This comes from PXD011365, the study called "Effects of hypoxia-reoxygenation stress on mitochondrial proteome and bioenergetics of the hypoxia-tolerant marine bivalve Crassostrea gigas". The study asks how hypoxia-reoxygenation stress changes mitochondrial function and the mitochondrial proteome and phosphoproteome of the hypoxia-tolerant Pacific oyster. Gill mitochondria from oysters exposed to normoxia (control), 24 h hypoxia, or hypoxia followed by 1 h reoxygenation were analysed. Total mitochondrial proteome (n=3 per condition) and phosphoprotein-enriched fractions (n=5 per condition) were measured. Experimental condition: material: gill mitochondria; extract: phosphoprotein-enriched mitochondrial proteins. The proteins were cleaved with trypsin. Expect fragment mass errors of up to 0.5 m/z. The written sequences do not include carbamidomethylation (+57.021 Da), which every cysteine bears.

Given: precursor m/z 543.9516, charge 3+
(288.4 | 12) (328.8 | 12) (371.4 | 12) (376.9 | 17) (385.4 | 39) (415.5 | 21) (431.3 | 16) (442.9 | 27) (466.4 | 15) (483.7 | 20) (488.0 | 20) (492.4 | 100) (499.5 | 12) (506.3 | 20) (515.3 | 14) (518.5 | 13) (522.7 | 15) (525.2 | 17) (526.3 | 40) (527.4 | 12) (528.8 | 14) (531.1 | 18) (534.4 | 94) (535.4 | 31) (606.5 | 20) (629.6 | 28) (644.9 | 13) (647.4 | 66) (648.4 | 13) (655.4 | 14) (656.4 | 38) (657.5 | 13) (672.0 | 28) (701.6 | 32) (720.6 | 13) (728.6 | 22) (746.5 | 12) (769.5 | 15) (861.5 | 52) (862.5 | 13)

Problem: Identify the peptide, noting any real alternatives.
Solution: GRNDNVIDVIDMIR (confidence 99%)

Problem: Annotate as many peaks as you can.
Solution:
288.4: y2+
328.8: b6++
385.4: b7++
431.3: y7++
442.9: b8++
488.0: y8++
492.4: b9++
534.4: y4+
535.4: y4+ iso1
606.5: b11++
647.4: y5+
648.4: y5+ iso1
656.4: b6+
657.5: b6+ iso1
672.0: b12++
728.6: b13++ or y6-H2O+
746.5: y6+
769.5: b7+
861.5: y7+
862.5: y7+ iso1

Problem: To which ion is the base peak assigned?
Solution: The ion at m/z 492.4 is b9++, corresponding to the first 9 residues (GRNDNVIDV), charge 2+.

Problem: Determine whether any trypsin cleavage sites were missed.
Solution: Count: 1. Location: after R2.

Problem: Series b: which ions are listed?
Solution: b6, b7, b8, b9, b11 and b12.

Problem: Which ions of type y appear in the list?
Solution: y2, y4, y5, y6, y7 and y8.